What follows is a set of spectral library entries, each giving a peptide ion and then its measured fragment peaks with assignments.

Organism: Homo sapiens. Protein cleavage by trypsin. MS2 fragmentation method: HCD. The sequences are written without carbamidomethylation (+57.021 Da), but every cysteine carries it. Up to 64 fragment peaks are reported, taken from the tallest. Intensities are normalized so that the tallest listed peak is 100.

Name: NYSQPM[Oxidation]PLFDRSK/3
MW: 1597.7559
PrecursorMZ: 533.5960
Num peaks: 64
110.072 5
120.082 16 immonium F
129.103 22 y1-H2O
133.087 14
136.076 42 immonium Y
146.061 10
147.114 10 y1
153.103 6
167.056 8
175.120 9
181.098 7
191.082 6
199.072 5
216.099 13 internal-SQ
221.085 5
225.044 11
233.093 19
239.096 30
245.097 44 internal-PM[Oxidation]
246.095 7
250.120 67 a2
261.088 8 b2-NH3
272.174 7
278.115 21 b2
295.105 3
299.064 9
319.174 11
331.094 5
389.147 5
390.248 9 y3
418.243 8
431.746 15 y7++
436.180 9
444.695 5
493.209 5 b4
501.243 8
505.271 11 y4
510.253 6
521.791 16 y9-CH4SO++
553.790 64 y9++
576.813 7
577.315 10
608.814 7 y10-H2O++
609.308 13 y10-NH3++
629.338 10 y11-CH4SO++
634.816 6
635.310 8
636.303 6
643.390 5
652.344 34 y5
661.333 8 y11++
715.861 5
716.363 9
734.387 11
748.363 8
765.430 5 y6
820.434 7
822.443 6
844.463 3
845.462 6 y7-NH3
849.499 6
862.482 100 y7
1042.572 18 y9-CH4SO
1106.568 23 y9
Confidence in the match: very strong

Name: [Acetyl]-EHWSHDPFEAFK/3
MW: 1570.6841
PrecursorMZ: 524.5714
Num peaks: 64
110.072 70 immonium H
120.082 39 immonium F
129.103 25 y1-H2O
130.087 25 y1-NH3
136.076 12
144.066 10 a1
147.113 27 y1
159.092 5 immonium W
172.061 10 b1
217.134 22 internal-PF-CO
245.129 19 internal-PF
253.094 12 internal-HD
260.625 28
274.623 12
294.182 20 y2
296.148 13
309.121 46 b2
324.146 14 internal-HW
332.136 45
337.147 14
340.126 7 internal-SHD
346.152 59
348.155 9 internal-FEA
351.144 8 b5-H2O++
360.150 35 b5++
365.220 20 y3
369.696 39 y6++
374.173 20 internal-PFE
381.671 16
408.660 9 b6-H2O++
409.221 10
411.178 7 internal-HWS
417.664 77 b6++
445.210 31 internal-PFEA
463.972 5
466.193 12 b7++
467.554 11 y11+++
467.887 16 y11+++ iso1
476.256 8 y4-H2O
477.824 5
490.184 8
494.263 22 y4
495.201 13 b3
495.743 10 y8++
495.836 22
518.720 9
518.902 9
526.211 19
539.256 7 y9++
554.240 8 a4
560.239 6
564.219 6 b4-H2O
564.287 8
582.233 24 b4
592.275 9 internal-PFEAF
604.246 25 b9++
632.294 10 y10++
639.763 8 b10++
641.332 24 y5
663.269 16
701.313 5
738.386 100 y6
834.319 31 b6
853.412 17 y7
Confidence in the match: very strong